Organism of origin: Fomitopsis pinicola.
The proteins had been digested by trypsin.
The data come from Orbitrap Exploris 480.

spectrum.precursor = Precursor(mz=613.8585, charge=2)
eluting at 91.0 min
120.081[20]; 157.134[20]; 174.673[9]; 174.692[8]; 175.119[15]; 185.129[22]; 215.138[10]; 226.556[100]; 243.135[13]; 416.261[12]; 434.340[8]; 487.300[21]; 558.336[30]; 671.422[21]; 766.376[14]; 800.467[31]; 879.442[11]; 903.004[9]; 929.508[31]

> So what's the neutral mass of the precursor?
1225.702 Da, where the mass equals 2 times (m/z − 1.00728).

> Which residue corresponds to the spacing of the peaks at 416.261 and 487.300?
A residue mass of 71.037, that of alanine (A), matches the observed gap of 71.039.

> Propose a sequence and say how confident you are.
ALLEELAAAVAR
Estimated confidence: 0.99

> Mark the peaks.
a2 at 157.134, y1 at 175.119, b2 at 185.129, internal LE-CO at 215.138, internal LE at 243.135, y4 at 416.261, y5 at 487.300, y6 at 558.336, y7 at 671.422, y8 at 800.467, y9 at 929.508